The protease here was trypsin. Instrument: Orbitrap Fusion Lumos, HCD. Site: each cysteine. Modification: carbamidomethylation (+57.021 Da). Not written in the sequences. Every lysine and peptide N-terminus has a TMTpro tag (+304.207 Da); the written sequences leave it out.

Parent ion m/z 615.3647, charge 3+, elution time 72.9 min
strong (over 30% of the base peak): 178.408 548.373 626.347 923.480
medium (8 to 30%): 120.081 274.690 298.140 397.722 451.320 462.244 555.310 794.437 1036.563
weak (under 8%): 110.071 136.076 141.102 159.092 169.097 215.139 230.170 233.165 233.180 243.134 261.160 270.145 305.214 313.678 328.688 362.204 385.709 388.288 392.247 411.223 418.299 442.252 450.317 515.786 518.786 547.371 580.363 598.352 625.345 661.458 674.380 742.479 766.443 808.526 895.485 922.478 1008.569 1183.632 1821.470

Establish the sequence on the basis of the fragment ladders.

Precursor m/z 615.3647, charge 3+, neutral mass 1843.072 Da.

From the C-terminus, the y series, with water plus one proton (19.018) as its origin:
y1 451.320: +432.302 = K(+304.21)
y2 548.373: +97.053 = P
y3 661.458: +113.085 = L/I
y4 808.526: +147.068 = F
Going from the last y ion to the whole peptide (MH+): 1035.55 = an unread stretch

Series: b; read from: N-terminus; start: a proton (1.007):
b1 392.247: +391.240 = S with the terminal +304.21
b2 555.310: +163.063 = Y
b3 626.347: +71.037 = A
b5 794.437: +168.090 = a gap (could be A + P, in either order)
b6 923.480: +129.043 = E
b7 1036.563: +113.083 = L/I
b8 1183.632: +147.069 = F
Taking water and the last b ion from MH+ leaves 642.44 = an unread stretch

Result: SYA[gap 168.090]ELFLPK, incomplete where a mass is shown. Each L may be isoleucine.

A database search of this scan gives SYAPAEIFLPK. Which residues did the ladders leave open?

168.090 Da is PA, whose residues add up to 168.090.
Calculated mass 1843.074 Da; observed 1843.072 Da.

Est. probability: 0.99
Assigned peaks: Imm-F at 120.081, Imm-Y at 136.076, internal AP-CO at 141.102, internal AP at 169.097, internal EI-CO at 215.139, internal IF-CO at 233.165, internal EI at 243.134, internal IF at 261.160, y2 2+ at 274.690, internal PAE at 298.140, intact tag at 305.214, b1 at 392.247, internal PAEI at 411.223, y1 at 451.320, y2 at 548.373, b2 at 555.310, a3 at 598.352, b3 at 626.347, y3 at 661.458, a5 at 766.443, b5 at 794.437, y4 at 808.526, a6 at 895.485, b6 at 923.480, a7 at 1008.569, b7 at 1036.563, b8 at 1183.632